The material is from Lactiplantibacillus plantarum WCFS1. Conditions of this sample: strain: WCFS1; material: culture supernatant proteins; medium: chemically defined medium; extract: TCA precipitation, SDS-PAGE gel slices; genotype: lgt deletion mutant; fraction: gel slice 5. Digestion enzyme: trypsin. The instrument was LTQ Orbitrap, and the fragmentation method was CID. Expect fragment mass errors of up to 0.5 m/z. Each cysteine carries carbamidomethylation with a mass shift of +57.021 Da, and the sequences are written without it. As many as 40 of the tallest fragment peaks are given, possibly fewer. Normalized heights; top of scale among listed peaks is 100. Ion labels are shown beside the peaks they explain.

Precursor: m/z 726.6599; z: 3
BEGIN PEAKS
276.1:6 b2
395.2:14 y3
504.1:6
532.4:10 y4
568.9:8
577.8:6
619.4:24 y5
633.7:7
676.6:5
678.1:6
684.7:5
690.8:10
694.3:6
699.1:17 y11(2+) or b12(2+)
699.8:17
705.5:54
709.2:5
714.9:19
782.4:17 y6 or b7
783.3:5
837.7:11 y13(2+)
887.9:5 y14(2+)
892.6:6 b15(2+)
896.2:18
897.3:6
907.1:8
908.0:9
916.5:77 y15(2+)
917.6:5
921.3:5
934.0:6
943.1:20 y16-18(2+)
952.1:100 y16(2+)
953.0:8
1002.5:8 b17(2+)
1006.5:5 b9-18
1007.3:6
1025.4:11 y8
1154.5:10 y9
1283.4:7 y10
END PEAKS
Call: M(ox)KAGTYNLEEENYSHGYR - 0.99
Formula: C93H136N26O33S
Precursor error: +4.4 ppm
Matched intensity: 60%
Bonds covered: 11 of 17
Organism: Lactiplantibacillus plantarum
Precursor neutral mass: 2176.958 Da